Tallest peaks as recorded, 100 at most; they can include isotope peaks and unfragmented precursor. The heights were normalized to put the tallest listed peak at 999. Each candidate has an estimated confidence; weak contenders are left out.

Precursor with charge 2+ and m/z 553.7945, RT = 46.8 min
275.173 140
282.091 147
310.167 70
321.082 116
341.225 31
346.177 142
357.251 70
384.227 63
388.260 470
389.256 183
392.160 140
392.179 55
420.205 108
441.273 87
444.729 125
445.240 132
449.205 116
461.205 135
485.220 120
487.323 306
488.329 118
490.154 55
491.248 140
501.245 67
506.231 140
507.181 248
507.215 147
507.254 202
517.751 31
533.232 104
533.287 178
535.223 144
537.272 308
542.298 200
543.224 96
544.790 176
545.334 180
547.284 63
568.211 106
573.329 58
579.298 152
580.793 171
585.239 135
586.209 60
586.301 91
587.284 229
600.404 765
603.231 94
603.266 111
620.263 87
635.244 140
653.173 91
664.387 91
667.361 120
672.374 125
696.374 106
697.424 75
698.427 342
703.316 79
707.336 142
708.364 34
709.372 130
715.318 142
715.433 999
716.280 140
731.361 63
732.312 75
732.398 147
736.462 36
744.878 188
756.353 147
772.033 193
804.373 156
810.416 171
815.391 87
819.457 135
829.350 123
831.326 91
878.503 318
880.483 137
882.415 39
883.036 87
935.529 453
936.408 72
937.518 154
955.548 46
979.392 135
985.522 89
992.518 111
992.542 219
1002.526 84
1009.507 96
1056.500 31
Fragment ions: 275.173 is y3, 388.260 is y4, 392.160 is b4, 392.179 is int(YDL), 441.273 is int(DLVI), 449.205 is int(GYDL), 487.323 is y5, 488.329 is y5 iso1, 490.154 is b5-17, 491.248 is int(YDLV), 507.181 is b5, 544.790 is prec-18(2+), 600.404 is y6, 603.231 is b6-17, 620.263 is b6, 697.424 is y7-18, 715.433 is y7, 815.391 is b8-17, 878.503 is y8, 935.529 is y9, 992.542 is y10
Rank 1: NGGYDLVIAGK
Conf.: 99%
Modified residues: none | Calculated monoisotopic mass: 1105.5768 Da | Precursor error: -2.1 ppm | Bond coverage: 8 of 10 | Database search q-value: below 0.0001 | Neutral mass: 1105.574 Da

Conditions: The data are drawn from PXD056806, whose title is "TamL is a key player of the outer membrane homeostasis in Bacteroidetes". The analysed material came from Flavobacterium johnsoniae. Digestion protease: trypsin. The measurements were made on timsTOF Pro.